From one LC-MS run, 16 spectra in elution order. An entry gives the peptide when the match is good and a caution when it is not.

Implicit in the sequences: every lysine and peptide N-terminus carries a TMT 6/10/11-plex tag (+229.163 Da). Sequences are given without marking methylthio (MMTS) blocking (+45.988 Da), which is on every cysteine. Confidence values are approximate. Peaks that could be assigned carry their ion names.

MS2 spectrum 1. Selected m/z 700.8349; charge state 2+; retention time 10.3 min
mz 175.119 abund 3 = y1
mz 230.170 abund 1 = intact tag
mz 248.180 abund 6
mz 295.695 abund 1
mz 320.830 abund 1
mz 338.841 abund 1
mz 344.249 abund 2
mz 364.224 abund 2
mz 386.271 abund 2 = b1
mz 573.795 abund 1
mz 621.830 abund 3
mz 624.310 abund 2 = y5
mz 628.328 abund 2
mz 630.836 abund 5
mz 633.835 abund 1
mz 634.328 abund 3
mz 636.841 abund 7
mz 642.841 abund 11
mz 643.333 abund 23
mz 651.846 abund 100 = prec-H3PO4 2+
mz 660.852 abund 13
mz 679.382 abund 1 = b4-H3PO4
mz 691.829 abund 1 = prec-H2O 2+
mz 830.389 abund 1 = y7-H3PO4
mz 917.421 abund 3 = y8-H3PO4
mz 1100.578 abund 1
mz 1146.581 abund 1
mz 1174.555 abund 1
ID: RSHS[Phospho]SSQFR, probability 0.75 / RS[Phospho]HSSSQFR, probability 0.25
Observed mass: 1399.655 Da

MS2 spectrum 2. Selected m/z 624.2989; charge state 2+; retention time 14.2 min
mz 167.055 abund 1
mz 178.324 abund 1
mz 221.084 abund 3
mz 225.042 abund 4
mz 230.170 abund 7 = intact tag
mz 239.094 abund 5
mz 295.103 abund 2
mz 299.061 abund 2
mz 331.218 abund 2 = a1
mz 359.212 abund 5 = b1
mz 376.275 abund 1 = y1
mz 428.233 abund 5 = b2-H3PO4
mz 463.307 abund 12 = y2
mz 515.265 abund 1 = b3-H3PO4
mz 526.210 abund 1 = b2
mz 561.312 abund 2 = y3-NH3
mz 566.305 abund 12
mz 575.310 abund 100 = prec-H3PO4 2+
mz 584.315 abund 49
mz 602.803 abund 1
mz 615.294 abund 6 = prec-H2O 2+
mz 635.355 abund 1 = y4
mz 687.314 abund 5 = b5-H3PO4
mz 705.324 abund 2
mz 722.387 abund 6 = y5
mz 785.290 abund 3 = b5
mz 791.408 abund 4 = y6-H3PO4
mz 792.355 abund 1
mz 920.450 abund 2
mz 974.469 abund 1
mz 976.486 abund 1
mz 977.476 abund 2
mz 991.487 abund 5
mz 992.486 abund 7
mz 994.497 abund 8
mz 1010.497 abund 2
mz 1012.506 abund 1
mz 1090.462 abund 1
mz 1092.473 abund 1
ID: ES[Phospho]SGDSK, probability 0.99
Modified residues: phosphorylation on S2; Calculated mass: 1246.5848 Da; Bonds covered: 5 of 6; Observed mass: 1246.583 Da

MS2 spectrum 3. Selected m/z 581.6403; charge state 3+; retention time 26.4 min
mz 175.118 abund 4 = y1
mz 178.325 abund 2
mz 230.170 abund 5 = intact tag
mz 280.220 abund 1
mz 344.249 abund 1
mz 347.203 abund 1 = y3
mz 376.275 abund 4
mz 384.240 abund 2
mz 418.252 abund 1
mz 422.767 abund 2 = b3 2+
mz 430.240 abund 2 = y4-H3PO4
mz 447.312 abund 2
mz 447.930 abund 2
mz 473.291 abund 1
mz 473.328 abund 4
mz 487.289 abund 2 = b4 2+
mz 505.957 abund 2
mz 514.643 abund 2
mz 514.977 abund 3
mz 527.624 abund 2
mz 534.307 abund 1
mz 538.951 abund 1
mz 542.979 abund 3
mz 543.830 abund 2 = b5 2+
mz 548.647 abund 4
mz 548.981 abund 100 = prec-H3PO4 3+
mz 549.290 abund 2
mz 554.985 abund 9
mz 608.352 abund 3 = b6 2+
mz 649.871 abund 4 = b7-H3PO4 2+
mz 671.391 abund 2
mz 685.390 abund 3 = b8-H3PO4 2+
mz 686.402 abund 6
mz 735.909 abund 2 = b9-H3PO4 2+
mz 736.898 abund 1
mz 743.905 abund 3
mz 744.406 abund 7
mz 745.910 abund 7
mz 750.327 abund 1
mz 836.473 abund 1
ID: KQEELET[Phospho]ATR, probability 0.99
Modified residues: phosphorylation on T7; Calculated mass: 1741.9017 Da; Bonds covered: 6 of 9; Observed mass: 1741.899 Da

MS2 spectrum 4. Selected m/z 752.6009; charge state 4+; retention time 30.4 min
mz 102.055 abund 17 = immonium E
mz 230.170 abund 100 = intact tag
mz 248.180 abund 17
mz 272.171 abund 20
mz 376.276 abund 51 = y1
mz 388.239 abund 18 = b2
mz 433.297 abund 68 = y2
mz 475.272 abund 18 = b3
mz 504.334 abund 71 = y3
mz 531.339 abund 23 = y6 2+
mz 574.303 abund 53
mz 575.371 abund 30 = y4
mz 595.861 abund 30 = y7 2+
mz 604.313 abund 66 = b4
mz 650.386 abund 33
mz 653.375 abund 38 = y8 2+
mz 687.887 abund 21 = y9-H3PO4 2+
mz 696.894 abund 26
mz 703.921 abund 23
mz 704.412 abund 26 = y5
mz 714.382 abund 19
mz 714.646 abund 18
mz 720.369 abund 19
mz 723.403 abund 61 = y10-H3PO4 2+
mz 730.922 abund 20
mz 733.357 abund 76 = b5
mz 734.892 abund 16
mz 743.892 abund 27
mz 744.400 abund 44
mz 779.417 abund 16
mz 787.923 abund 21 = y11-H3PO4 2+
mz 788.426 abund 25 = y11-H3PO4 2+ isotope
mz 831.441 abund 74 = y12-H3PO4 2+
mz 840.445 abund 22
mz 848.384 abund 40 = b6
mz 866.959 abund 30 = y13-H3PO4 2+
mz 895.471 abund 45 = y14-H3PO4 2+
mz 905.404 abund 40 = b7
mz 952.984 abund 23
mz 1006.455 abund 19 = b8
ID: ASSEEDGTNGASEAS[Phospho]DEKEAAGK, probability 0.95
Modified residues: phosphorylation on S15; Calculated mass: 3006.3911 Da; Bonds covered: 15 of 22; Observed mass: 3006.374 Da

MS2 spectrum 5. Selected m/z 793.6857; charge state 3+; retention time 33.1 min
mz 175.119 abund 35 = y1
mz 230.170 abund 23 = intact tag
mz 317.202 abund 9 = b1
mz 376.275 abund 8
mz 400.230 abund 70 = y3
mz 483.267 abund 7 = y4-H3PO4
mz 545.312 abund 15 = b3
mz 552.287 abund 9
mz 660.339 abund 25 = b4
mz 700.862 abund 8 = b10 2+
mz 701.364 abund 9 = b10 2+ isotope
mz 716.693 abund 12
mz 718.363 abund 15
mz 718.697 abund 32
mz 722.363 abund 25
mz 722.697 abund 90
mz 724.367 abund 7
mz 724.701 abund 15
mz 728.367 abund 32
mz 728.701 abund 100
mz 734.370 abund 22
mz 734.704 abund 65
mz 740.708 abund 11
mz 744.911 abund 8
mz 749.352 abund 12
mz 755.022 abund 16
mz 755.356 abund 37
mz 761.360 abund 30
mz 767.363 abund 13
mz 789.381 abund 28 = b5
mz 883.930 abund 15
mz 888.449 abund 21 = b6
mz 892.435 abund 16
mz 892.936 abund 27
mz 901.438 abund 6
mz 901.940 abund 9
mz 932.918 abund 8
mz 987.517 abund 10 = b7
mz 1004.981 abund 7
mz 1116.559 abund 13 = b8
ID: SIDDEVVEQRSGSS[Phospho]T[Phospho]PQR, probability 0.45 / SIDDEVVEQRS[Phospho]GSST[Phospho]PQR, probability 0.25 / SIDDEVVEQRSGS[Phospho]ST[Phospho]PQR, probability 0.25
Observed mass: 2378.035 Da

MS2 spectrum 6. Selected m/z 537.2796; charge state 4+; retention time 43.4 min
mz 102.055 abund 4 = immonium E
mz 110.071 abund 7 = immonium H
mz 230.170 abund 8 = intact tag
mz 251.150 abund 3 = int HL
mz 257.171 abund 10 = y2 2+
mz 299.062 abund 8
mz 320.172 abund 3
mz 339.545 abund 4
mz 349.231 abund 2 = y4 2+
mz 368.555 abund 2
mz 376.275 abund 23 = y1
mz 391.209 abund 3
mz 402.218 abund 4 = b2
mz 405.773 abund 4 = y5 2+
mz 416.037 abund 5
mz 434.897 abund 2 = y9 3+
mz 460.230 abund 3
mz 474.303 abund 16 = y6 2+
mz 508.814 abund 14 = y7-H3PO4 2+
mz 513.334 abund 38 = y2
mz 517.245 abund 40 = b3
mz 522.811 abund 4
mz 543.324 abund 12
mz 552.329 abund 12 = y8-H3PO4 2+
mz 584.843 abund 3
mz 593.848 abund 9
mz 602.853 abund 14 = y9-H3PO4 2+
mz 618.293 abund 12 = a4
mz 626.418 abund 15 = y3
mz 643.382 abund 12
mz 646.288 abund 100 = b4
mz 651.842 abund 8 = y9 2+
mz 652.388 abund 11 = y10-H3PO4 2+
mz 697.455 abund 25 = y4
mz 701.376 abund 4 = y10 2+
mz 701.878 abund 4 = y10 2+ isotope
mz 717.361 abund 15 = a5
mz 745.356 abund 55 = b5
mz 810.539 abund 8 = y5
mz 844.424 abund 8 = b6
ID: GDDEVVTSS[Phospho]HLAIHK, probability 0.70 / GDDEVVTS[Phospho]SHLAIHK, probability 0.25
Observed mass: 2145.089 Da

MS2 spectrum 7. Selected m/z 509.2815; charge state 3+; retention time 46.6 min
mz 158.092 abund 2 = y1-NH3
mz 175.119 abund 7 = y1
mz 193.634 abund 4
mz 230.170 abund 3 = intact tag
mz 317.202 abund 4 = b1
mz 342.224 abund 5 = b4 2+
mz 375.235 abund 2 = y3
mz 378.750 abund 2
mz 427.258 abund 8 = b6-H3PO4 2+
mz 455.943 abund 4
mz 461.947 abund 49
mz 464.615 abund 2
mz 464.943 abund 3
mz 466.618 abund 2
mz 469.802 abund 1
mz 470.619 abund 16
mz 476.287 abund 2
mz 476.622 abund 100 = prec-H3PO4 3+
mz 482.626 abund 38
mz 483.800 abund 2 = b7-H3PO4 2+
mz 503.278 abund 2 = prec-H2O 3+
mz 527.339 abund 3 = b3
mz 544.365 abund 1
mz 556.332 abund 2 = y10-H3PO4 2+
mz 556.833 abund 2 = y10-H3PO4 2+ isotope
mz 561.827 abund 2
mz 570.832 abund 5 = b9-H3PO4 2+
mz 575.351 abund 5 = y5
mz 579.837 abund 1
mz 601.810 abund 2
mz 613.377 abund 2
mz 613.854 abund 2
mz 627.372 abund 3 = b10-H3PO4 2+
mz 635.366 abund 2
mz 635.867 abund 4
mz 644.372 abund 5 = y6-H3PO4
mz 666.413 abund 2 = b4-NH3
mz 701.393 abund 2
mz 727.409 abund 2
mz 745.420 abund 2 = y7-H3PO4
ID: SPLRTS[Phospho]LSSLR, probability 0.90 / SPLRT[Phospho]SLSSLR, probability 0.10
Modified residues: phosphorylation on S6; Calculated mass: 1524.8228 Da; Bonds covered: 6 of 10; Observed mass: 1524.823 Da

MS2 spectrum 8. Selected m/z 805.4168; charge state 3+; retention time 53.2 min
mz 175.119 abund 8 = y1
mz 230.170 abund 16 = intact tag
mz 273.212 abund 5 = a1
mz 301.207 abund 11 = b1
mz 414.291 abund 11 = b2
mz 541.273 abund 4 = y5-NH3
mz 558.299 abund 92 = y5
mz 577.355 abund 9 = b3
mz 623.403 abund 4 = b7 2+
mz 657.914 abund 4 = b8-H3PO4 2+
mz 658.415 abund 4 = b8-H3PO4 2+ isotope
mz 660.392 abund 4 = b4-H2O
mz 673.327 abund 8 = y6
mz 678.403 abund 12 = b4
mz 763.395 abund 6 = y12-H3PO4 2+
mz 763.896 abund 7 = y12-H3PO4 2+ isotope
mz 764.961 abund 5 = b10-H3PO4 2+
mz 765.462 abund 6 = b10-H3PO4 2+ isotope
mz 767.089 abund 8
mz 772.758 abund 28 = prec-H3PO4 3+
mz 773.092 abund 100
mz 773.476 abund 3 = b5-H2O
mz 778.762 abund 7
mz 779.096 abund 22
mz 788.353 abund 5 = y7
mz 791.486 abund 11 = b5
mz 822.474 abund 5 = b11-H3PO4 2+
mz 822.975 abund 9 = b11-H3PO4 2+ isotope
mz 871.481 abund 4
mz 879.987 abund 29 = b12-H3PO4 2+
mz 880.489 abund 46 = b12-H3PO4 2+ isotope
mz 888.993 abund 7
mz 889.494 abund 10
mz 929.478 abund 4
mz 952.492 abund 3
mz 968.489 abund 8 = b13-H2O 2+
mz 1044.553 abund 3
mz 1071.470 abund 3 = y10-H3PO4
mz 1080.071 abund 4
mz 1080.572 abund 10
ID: ALYTLPKS[Phospho]VDDDPNTAR, probability 0.99
Modified residues: phosphorylation on S8; Calculated mass: 2413.2296 Da; Bonds covered: 10 of 16; Observed mass: 2413.229 Da

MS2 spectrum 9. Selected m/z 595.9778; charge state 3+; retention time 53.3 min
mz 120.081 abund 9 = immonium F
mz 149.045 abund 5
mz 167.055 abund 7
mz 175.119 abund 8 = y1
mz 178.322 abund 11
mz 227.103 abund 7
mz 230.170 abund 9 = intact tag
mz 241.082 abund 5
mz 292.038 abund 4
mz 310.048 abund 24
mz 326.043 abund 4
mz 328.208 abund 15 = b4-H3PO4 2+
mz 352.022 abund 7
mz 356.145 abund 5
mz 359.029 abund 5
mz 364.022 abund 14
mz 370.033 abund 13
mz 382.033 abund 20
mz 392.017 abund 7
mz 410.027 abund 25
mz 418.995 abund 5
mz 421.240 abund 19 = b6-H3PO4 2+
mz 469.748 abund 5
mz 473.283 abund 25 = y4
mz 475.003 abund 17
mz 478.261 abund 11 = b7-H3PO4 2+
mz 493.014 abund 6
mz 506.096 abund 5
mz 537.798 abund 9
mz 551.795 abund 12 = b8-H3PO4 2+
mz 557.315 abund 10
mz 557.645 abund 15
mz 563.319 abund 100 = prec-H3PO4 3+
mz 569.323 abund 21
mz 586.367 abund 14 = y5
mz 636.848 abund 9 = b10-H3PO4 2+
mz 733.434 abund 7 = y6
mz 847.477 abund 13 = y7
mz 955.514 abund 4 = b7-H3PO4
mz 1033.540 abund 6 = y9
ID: RS[Phospho]LSADNFIGIQR, probability 0.60 / RSLS[Phospho]ADNFIGIQR, probability 0.40
Observed mass: 1784.912 Da

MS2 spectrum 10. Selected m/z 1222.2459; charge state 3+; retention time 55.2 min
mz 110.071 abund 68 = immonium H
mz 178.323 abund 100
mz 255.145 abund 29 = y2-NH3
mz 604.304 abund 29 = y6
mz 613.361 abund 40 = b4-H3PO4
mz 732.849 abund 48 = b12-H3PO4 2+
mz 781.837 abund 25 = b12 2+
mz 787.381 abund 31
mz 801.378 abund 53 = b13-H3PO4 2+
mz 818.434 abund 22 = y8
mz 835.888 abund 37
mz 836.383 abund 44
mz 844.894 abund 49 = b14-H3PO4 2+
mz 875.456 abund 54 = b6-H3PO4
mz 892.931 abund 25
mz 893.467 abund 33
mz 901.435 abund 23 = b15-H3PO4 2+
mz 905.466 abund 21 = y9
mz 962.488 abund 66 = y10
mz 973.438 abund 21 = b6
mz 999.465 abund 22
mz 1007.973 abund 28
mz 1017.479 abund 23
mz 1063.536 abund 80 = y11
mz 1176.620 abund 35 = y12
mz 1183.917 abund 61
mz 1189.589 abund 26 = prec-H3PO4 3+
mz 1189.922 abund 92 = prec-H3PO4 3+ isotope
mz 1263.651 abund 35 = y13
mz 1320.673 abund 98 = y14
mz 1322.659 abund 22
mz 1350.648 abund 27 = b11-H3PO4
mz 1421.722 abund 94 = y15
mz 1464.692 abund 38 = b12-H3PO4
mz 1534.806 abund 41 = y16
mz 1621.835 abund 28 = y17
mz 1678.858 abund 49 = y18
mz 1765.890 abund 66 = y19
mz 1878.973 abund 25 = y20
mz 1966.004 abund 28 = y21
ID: ARSS[Phospho]FDSSTAENHSLSGSLTGSLTGSTLSSASPR, probability 0.60 / ARS[Phospho]SFDSSTAENHSLSGSLTGSLTGSTLSSASPR, probability 0.25 / ARSSFDS[Phospho]STAENHSLSGSLTGSLTGSTLSSASPR, probability 0.05
Observed mass: 3663.716 Da

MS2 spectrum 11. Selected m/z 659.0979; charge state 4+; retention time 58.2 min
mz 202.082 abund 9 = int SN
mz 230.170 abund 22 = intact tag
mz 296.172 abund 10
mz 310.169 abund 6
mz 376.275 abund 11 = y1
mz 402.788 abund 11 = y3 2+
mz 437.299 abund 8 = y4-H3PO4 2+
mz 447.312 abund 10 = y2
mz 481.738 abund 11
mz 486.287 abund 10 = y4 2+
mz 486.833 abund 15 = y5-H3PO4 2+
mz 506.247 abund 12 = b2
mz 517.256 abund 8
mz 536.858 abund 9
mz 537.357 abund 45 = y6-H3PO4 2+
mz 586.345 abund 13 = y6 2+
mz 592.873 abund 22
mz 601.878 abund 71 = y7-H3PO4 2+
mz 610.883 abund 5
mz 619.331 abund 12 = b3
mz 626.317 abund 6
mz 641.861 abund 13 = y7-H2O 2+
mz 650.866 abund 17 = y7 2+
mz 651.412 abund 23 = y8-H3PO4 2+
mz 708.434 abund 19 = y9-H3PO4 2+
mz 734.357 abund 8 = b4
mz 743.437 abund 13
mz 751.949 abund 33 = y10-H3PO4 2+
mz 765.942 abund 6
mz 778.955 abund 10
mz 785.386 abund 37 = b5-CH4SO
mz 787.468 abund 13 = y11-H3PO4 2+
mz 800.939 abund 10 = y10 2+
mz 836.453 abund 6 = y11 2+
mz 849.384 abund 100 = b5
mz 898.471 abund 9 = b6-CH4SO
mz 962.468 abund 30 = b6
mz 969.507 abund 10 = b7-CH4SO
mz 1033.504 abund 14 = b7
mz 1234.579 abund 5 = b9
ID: M[Oxidation]EIDDLASNVETVS[Phospho]KAK, probability 0.99
Modified residues: oxidation on M1 and phosphorylation on S14; Calculated mass: 2632.3639 Da; Bonds covered: 13 of 16; Observed mass: 2632.362 Da

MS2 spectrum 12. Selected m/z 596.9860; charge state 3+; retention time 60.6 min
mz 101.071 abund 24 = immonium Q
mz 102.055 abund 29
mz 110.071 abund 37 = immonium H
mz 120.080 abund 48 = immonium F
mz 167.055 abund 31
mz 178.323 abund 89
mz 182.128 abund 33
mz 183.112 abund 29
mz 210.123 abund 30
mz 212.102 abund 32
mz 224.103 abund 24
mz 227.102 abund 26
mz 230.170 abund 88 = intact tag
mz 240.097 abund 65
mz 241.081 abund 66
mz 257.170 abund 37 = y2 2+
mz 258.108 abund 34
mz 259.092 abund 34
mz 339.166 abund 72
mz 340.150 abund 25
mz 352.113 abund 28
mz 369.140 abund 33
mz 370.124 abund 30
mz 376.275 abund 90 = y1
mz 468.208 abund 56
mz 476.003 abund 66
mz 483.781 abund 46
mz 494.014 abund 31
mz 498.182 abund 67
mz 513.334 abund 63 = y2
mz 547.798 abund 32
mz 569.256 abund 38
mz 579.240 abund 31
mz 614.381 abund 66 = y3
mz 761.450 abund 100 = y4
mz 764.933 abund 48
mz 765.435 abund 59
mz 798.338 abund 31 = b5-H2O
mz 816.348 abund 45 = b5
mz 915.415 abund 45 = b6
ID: GS[Phospho]FSQVIFTHK, probability 0.70 / GSFS[Phospho]QVIFTHK, probability 0.30
Observed mass: 1787.936 Da

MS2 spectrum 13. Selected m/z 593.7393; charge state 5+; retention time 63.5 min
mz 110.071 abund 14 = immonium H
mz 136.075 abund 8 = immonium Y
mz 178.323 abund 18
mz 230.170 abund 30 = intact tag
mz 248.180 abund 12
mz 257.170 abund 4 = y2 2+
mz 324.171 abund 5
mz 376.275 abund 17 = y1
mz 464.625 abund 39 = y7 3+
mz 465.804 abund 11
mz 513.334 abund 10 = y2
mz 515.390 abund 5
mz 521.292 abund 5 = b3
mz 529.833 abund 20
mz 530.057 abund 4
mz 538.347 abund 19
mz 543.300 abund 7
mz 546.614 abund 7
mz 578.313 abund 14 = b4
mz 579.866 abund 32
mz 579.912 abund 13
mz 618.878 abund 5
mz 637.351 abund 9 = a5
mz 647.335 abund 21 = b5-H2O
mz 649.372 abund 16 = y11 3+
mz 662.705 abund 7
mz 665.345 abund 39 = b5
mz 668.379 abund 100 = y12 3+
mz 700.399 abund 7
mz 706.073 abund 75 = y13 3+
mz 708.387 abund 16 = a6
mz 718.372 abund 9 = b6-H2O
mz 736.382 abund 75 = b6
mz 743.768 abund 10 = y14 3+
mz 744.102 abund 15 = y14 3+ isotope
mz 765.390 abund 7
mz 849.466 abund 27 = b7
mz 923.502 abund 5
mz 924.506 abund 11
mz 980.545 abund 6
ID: FSGGSAIIGYYLDKREVHHK, probability 0.99
Modified residues: only the fixed ones; Calculated mass: 2963.6590 Da; Bonds covered: 10 of 19; Observed mass: 2963.660 Da

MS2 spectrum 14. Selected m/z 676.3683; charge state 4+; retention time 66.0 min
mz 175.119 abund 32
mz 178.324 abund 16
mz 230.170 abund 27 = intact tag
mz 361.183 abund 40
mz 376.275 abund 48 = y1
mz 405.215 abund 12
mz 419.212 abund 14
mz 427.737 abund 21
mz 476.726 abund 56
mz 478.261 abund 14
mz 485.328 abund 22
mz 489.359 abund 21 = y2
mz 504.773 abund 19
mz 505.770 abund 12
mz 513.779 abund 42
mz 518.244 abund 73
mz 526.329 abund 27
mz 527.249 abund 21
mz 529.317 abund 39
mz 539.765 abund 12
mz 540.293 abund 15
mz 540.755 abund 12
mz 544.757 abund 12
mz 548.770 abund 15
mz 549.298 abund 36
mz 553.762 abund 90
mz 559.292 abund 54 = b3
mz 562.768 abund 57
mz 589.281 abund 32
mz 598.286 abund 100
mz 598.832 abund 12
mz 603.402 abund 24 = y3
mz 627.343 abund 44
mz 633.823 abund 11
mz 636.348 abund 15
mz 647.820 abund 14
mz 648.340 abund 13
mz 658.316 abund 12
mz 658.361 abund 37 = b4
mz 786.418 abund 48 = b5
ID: EAEVQVSAATS[Phospho]PHSGLLLNLK, probability 0.45 / EAEVQVS[Phospho]AATSPHSGLLLNLK, probability 0.30 / EAEVQVSAATSPHS[Phospho]GLLLNLK, probability 0.10 / EAEVQVSAAT[Phospho]SPHSGLLLNLK, probability 0.05
Observed mass: 2701.444 Da

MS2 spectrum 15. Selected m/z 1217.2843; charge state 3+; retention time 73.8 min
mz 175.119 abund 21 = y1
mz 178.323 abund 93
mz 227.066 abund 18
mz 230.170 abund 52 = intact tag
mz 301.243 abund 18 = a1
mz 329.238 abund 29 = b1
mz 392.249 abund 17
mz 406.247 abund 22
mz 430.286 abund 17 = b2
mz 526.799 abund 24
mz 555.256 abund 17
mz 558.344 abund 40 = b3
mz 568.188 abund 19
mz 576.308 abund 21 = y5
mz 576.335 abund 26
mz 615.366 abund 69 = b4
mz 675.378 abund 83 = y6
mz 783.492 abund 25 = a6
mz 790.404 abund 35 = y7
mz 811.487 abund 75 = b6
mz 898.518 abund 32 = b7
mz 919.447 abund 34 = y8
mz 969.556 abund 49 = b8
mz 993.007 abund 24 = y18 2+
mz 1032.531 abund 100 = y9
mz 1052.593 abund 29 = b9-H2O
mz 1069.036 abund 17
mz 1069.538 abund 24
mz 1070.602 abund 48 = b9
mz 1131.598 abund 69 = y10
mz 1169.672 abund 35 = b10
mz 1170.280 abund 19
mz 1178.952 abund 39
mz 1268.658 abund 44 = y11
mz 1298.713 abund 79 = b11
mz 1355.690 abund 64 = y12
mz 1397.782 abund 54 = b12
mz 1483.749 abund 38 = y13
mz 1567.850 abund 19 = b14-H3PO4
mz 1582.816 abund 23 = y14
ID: VTQGPVSATVEVTS[Phospho]PTGFVQSHVLEDVSQSVR, probability 0.90 / VTQGPVSATVEVT[Phospho]SPTGFVQSHVLEDVSQSVR, probability 0.05
Modified residues: phosphorylation on S14; Calculated mass: 3648.8239 Da; Bonds covered: 23 of 31; Observed mass: 3648.831 Da

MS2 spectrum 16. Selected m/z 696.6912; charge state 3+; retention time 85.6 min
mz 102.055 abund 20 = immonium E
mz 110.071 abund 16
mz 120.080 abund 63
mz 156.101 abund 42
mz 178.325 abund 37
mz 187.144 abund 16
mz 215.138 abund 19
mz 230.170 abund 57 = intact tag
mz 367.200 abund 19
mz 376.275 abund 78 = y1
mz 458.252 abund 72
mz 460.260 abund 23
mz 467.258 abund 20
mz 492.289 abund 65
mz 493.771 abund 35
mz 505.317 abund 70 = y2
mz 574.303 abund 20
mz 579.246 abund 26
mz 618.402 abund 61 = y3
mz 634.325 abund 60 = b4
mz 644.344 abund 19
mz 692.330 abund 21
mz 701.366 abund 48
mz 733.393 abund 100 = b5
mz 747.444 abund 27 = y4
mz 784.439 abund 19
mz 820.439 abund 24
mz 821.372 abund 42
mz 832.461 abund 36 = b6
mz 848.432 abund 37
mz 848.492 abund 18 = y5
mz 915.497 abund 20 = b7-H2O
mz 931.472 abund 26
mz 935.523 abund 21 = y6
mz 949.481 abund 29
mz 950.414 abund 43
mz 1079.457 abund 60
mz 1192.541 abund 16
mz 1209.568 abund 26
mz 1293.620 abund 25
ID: AIACVVTACSTELEK, probability 0.99
Modified residues: only the fixed ones; Calculated mass: 2087.0541 Da; Bonds covered: 9 of 14; Observed mass: 2087.052 Da

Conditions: Derived from Mus musculus. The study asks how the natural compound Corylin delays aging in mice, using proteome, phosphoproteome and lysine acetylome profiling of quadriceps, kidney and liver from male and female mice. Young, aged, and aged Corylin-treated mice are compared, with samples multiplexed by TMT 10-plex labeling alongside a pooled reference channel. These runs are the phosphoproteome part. Conditions of this sample: strain: C57BL/6J; material: quadriceps muscle; extract: TiO2 phosphopeptide enrichment (acetyl-lysine flow-through); sex: female; mixed groups: young, aged, aged + Corylin, pooled reference. The digest was prepared with trypsin. Instrument | Orbitrap Fusion Lumos.